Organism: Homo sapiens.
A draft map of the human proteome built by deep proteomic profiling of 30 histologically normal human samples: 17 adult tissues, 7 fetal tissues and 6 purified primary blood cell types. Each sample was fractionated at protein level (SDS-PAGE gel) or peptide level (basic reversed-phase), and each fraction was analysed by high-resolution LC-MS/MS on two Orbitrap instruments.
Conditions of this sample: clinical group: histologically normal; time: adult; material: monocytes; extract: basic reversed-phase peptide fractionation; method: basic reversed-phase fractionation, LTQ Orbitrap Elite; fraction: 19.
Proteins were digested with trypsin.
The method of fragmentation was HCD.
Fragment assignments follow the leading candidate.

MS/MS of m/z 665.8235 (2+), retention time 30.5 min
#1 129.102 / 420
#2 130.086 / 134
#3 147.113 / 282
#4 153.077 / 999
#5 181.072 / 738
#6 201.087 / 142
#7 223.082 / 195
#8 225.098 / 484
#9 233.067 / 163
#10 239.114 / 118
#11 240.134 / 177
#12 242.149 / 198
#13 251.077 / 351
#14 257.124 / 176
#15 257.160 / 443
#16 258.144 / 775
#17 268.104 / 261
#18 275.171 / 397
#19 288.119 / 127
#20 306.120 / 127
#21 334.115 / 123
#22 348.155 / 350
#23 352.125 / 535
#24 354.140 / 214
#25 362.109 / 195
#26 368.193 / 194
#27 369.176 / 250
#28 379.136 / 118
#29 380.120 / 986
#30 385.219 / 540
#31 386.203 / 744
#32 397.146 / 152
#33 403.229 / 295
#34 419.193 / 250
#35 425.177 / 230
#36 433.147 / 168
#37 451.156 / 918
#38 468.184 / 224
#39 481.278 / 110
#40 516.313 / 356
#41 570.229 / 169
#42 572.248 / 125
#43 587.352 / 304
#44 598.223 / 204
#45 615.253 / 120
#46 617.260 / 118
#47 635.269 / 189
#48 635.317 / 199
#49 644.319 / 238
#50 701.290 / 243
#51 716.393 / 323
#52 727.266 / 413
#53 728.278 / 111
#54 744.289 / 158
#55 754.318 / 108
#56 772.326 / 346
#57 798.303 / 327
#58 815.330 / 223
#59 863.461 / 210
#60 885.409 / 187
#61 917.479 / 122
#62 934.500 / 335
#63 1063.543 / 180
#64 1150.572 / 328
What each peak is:
ion	m/z
y1-H2O	129.102
y1-NH3	130.086
y1	147.113
a1	153.077
b1	181.072
int. EA	201.087
int. LQ	242.149
int. QQ	257.124
y2-H2O	257.160
y2-NH3	258.144
b2	268.104
y2	275.171
int. SEA	288.119
int. EAF	348.155
b3-H2O	379.136
y3-H2O	385.219
y3-NH3	386.203
b3	397.146
y3	403.229
int. AFEA	419.193
b4	468.184
y4	516.313
y5	587.352
b5	615.253
y6	716.393
b6	744.289
b7	815.330
y7	863.461
y8-NH3	917.479
y8	934.500
y9	1063.543
y10	1150.572
Hits:
  [Carbamyl]-HSEAFEALQQK [0.99]
Molecular formula: C57H87N17O20 | Calculated monoisotopic mass: 1329.6313 Da | Precursor error: +0.8 ppm | Share of listed intensity explained: 55% | Protein match: Cytoskeleton-associated protein 4 (CKAP4, Q07065) | Stretches of unproven order: none